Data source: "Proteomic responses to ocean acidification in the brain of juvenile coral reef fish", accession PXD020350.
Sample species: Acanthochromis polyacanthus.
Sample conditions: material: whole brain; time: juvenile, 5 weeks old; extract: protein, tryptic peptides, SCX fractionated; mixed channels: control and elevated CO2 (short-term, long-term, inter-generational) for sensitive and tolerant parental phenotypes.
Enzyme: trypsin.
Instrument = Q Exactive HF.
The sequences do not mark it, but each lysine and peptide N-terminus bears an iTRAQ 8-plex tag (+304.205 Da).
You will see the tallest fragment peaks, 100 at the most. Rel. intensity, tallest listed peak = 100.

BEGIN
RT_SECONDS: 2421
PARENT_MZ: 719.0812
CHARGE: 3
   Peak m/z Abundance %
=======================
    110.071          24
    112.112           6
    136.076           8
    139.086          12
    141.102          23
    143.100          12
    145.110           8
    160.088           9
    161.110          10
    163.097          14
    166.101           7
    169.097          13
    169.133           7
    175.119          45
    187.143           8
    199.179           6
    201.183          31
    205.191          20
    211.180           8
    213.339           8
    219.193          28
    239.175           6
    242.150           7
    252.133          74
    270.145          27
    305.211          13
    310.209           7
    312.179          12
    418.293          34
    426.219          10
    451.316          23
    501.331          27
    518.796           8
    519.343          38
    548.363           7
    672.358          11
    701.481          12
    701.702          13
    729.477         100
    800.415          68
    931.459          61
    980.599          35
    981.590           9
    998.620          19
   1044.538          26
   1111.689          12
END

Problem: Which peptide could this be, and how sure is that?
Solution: LTPLPATLIMGAFVNHR, probability 0.99

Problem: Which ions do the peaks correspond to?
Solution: 110.07 imm(H), 141.10 int PA-CO, 169.10 int PA, 175.12 y1, 252.13 int PAT-H2O, 270.15 int PAT, 305.21 intact tag, 312.18 y2, 418.29 b1, 426.22 y3, 501.33 b2-H2O, 519.34 b2, 672.36 y5, 701.48 a4, 729.48 b4, 800.42 y7, 931.46 y8, 980.60 b7-H2O, 998.62 b7, 1044.54 y9, 1111.69 b8